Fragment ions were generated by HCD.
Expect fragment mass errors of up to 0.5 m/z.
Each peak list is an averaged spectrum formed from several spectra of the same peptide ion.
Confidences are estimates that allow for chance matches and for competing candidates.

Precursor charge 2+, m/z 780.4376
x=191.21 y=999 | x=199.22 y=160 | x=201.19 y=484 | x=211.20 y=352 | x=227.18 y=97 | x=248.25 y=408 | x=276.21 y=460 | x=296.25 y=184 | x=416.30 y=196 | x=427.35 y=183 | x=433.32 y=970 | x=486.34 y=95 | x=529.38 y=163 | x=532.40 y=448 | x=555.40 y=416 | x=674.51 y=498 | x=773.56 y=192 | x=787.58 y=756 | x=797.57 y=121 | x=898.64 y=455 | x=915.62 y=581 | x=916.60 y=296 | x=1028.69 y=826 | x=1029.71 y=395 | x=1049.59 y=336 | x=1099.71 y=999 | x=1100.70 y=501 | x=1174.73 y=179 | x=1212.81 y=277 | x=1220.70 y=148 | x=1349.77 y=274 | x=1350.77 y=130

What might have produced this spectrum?
FAEIALQLEIPSTK
Confidence in the match: 0.99

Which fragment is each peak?
y(10) 1099.71, a(2) 191.21, a(4) 433.32, y(9) 1028.69, y(7) 787.58, y(8) 915.62, y(10) isotope 1100.70, y(6) 674.51, b(2)-H2O 201.19, b(5) 532.40, y(2) 248.25, y(9) isotope 1029.71, y(8) isotope 916.60, y(11) 1212.81, b(7) 773.56

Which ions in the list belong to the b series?
b5 and b7.

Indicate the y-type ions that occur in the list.
y2, y6, y7, y8, y9, y10 and y11.

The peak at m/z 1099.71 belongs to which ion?
m/z 1099.71 = y(10); the last 10 residues (ALQLEIPSTK), charge 1+.

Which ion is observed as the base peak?
That's y(10) at m/z 1099.71, in other words the last 10 residues (ALQLEIPSTK), charge 1+.